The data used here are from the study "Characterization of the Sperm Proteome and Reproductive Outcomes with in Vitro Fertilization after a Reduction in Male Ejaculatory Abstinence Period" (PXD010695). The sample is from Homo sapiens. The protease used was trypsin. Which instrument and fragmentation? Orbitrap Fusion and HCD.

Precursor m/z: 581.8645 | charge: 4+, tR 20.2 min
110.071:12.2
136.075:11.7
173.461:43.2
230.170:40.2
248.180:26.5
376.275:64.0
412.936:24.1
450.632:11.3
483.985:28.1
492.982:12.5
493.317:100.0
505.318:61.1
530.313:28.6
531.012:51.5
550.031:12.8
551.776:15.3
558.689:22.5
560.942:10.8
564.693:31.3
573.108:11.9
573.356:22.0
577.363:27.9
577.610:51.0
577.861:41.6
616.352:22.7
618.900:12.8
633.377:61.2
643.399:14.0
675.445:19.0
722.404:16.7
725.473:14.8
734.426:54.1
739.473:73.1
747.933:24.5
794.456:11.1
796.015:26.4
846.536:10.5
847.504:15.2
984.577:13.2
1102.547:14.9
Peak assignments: 136.075 -> Y immonium; 230.170 -> cleaved tag; 376.275 -> y1; 412.936 -> b4+++; 450.632 -> b5+++; 493.317 -> b6+++; 505.318 -> y2; 531.012 -> b7+++; 564.693 -> b8+++; 577.363 -> p-H2O++++; 577.610 -> p-NH3++++; 577.861 -> p-NH3++++ M+1; 616.352 -> y3-NH3; 618.900 -> b4++; 633.377 -> y3; 675.445 -> b5++; 734.426 -> y4; 739.473 -> b6++; 796.015 -> b7++; 846.536 -> b8++; 847.504 -> y5
Putative IDs:
1) (+229.16)-K(+229.16)K(+229.16)YELQLTQEK(+229.16) (confidence 99%)
PTMs: a TMT 6/10/11-plex tag on the N-terminus, a TMT 6/10/11-plex tag on K1, a TMT 6/10/11-plex tag on K2 and a TMT 6/10/11-plex tag on K11
Molecular formula: C95[13C]16H186N20[15N]4O28
Calculated mass: 2323.4287 Da
Error: +0.1 ppm
Share of listed intensity explained: 70%
From protein: Testis-specific gene 10 protein (TSGA10, Q9BZW7)
Residues: 224-234
Species: Homo sapiens
Order not fixed by the main ion series: K1-E4